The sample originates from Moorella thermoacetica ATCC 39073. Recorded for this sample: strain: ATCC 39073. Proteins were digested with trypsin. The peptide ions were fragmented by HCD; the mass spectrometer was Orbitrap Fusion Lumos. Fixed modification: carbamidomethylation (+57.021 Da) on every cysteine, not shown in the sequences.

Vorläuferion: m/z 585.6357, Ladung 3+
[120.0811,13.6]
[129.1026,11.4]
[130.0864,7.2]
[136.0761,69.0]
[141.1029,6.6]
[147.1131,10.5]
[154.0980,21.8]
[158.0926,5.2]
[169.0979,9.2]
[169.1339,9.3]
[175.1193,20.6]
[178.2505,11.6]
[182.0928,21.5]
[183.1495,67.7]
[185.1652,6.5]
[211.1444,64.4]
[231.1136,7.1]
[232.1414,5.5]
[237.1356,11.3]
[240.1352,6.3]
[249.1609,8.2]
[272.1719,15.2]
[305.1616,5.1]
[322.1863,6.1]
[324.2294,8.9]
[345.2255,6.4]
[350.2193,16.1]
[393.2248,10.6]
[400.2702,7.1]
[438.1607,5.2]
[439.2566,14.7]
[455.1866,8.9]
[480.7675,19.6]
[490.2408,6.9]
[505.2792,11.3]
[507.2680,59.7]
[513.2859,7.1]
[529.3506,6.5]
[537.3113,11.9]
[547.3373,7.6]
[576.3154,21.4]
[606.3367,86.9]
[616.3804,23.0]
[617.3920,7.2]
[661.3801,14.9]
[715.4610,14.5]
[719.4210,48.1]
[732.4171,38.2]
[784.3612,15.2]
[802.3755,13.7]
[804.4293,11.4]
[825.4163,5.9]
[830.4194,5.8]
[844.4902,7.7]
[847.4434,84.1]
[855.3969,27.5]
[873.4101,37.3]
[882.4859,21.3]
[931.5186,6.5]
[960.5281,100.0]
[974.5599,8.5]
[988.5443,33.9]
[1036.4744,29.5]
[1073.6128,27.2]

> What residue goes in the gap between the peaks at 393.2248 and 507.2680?
Gap 114.0432: asparagine (N), residue mass 114.0429.

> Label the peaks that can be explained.
175.12 (y1), 322.19 (y2), 393.22 (y3), 507.27 (y4), 606.34 (y5), 719.42 (y6), 882.49 (y7), 237.14 (b2), 350.22 (b3), 513.29 (b4), 802.38 (b7), 873.41 (b8), 1036.47 (b9), 158.09 (y1-17), 305.16 (y2-17), 490.24 (y4-17), 784.36 (b7-18), 855.40 (b8-18), 120.08 (imm F), 136.08 (imm Y)

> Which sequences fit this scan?
VHLYSDSAYLVNAFR
Probability correct: 99%
Not ruled out: none

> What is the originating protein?
Ribonuclease H (rnhA, Q2RKU0), residues 64 to 78 (not unique: other genes encoding it, 1).

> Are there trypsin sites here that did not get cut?
None were missed.

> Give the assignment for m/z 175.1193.
Peak at m/z 175.1193, assigned y1: the last residue (R), charge 1+.